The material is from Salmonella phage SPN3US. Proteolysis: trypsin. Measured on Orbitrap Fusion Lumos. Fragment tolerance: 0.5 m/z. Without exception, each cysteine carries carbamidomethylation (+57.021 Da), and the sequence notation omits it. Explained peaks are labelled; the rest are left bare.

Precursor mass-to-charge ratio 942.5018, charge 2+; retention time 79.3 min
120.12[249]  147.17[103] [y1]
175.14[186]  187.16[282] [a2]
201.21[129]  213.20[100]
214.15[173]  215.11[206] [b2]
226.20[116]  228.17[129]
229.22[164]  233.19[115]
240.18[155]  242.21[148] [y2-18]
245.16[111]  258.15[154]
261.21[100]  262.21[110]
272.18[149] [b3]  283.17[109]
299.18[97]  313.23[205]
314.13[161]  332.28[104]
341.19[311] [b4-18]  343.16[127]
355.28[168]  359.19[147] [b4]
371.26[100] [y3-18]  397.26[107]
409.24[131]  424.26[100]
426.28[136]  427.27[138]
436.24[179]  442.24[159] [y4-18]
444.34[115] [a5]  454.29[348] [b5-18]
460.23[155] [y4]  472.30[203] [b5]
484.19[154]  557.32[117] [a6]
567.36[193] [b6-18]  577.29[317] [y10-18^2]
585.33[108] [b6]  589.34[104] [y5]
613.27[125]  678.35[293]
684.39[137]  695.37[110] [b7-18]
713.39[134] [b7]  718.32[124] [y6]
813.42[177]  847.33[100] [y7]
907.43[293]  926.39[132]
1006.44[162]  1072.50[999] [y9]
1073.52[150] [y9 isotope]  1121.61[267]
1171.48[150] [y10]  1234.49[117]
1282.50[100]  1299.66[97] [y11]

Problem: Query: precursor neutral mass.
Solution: Computed: 1882.989 Da. Method: (m/z − 1.00728) × 2.

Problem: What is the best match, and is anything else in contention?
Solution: TLGSLIQVPQEEEAELK (0.99)

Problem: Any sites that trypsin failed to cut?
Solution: No site was missed.

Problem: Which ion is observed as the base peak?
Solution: Identity of m/z 1072.50: y9 - the last 9 residues (PQEEEAELK), charge 1+.